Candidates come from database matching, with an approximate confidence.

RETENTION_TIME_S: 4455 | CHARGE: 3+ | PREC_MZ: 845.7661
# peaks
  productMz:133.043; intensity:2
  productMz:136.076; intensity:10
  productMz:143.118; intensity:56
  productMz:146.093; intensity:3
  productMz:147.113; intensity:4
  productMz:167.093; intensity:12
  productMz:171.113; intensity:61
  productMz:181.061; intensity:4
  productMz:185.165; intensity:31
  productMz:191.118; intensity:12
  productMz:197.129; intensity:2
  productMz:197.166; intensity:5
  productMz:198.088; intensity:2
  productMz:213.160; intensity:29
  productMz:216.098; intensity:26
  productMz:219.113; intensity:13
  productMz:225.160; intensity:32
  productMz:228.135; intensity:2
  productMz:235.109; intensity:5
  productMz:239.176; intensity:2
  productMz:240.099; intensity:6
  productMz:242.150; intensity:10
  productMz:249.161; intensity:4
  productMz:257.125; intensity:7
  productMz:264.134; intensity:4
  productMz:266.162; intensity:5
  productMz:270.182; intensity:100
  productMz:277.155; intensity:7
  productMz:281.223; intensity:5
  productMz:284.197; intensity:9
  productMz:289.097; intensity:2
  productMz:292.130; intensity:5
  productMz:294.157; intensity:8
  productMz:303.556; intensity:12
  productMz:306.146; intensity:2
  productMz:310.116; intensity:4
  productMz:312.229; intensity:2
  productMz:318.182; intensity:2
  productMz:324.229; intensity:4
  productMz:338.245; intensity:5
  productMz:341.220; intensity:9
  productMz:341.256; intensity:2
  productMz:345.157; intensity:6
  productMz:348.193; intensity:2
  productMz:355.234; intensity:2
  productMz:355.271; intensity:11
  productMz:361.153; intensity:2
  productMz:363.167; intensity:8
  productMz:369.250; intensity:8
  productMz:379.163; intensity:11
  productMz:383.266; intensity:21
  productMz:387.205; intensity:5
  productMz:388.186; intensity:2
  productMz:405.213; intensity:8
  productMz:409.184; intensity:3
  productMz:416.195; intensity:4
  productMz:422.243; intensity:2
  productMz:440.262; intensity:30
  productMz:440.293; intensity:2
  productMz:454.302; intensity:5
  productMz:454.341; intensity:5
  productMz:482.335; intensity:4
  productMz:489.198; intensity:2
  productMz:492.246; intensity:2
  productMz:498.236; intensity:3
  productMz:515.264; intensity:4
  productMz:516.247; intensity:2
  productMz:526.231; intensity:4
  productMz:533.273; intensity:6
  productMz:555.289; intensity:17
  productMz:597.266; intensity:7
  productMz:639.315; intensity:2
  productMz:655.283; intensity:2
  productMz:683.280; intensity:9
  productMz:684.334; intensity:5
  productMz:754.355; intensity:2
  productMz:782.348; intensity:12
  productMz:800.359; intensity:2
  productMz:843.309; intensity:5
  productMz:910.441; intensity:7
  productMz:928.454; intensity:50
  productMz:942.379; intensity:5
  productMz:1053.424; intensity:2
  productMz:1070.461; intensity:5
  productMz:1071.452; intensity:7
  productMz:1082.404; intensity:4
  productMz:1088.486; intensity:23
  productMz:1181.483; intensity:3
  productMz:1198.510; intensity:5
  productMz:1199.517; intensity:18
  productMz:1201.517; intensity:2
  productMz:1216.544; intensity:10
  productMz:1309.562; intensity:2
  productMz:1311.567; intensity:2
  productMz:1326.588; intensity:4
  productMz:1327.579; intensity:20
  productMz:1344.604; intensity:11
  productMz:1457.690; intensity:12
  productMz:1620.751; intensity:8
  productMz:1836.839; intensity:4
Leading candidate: GLVLVAFSQYLQQC(cam)PFEDH(cam)VK (75%)
Fragment matches: b3 270.182, b2 171.113, a2 143.118, y7 928.454, int LV-CO 185.165, y3 440.262, int LV 213.160, int SQ 216.098, y8 1088.486, b4 383.266, y10-NH3 1327.579, y9-NH3 1199.517, y4 555.289, int AF 219.113, y11 1457.690, int PFEDH(cam)V 782.348, int AF-CO 191.118, int SQY 379.163, y10 1344.604, a4 355.271, y9 1216.544, int LQ 242.150, immonium Y 136.076, int PFEDH(cam) 683.280, int LVA 284.197, int H(cam)V 294.157, y12 1620.751, int QYL 405.213, int FSQ 363.167, int YL 277.155, int QQ 257.125, y7-H2O 910.441, y8-NH3 1071.452, int QYLQ 533.273, int FSQ-H2O 345.157, int FS 235.109, a5 454.341, y5 684.334, int H(cam)V-CO 266.162, int QY 292.130, y1 147.113, int DH(cam) 310.116, int FSQY 526.231, int YL-CO 249.161, b5 482.335, int QY-CO 264.134, y10-H2O 1326.588, int DH(cam)V 409.184, int VLV 312.229, int SQ-H2O 198.088, int SQYL 492.246, int AFS 306.146, int PFED 489.198, int SQY-H2O 361.153, immonium C(cam) 133.043, int QC(cam) 289.097, int VAF 318.182

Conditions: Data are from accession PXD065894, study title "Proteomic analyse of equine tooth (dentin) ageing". organism=Equus caballus. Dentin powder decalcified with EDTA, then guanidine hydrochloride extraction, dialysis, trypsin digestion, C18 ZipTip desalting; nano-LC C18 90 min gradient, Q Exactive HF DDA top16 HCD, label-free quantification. The peptides result from digestion with trypsin. Mass spectrometer: Q Exactive HF.